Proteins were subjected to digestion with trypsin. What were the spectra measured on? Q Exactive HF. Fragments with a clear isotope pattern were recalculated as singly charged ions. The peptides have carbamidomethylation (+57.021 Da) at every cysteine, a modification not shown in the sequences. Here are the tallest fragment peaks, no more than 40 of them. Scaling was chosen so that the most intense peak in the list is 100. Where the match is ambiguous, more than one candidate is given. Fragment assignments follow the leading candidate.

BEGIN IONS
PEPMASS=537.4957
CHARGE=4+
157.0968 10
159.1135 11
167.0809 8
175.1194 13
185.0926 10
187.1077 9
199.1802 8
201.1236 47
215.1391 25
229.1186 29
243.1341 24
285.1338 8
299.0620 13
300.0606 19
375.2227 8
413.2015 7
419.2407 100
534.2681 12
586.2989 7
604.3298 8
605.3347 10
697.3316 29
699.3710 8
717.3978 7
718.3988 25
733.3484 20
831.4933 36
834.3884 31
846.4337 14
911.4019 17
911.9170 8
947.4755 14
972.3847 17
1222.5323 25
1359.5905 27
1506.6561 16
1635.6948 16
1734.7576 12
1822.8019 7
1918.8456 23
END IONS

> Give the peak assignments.
175.1194 y(1) +R, 419.2407 y(3) +PF, 534.2681 y(4) +D, 697.3316 y(5) +Y, 834.3884 y(6) +H, 947.4755 y(7) +I, 1222.5323 y(9) +CD, 1359.5905 y(10) +H, 1506.6561 y(11) +F, 1635.6948 y(12) +E, 1734.7576 y(13) +V, 911.4019 y(14)++ +S, 1918.8456 y(15) +P, 229.1186 b(2) +VE, 413.2015 b(4) +PS, 201.1236 a(2), 157.0968 int PS-CO, 159.1135 int SV-CO, 167.0809 int PS-H2O, 185.0926 int PS, 187.1077 int SV, 285.1338 int FH

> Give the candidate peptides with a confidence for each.
* VEPSVEFHCDIHYDPFR (very strong)

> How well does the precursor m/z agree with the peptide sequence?
Against the calculated m/z of 537.4967, the error is -1.9 ppm.

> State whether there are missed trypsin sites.
None were missed.